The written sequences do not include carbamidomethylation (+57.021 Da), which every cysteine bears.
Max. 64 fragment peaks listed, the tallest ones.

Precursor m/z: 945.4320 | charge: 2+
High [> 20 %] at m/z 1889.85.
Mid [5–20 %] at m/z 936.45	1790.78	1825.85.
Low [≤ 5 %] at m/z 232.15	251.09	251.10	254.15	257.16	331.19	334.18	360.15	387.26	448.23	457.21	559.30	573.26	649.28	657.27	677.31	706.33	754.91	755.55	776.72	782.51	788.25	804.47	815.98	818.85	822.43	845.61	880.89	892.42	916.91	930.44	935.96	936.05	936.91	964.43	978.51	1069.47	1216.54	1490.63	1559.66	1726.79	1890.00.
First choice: VPGFGDTFSM[+15.9949]EFLDPSK
Confidence: fairly high
Precursor mass error: -3.1 ppm; Matched intensity: 70%; Cleavages seen: 7 of 16; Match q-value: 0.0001; Species: Bos taurus; Neutral mass: 1888.849 Da
Assigned peaks: y3 at 331.19, y5 at 559.30, y9 at 1069.47, y10 at 1216.54, y14^2 at 818.85, y16 at 1790.78, b3 at 254.15, b6 at 573.26, b14 at 1559.66, y8-H2O at 964.43, y16-CH4SO at 1726.79, parent-H2O^2 at 936.45, parent-NH3^2 at 936.91, parent at 1889.85

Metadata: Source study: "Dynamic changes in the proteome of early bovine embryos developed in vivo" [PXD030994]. Biological source: Bos taurus. The sample: strain: Holstein (donor dams); material: pooled embryos; setting: developed in vivo; time: blastocyst. Digestion was done with trypsin. MS used: timsTOF Pro.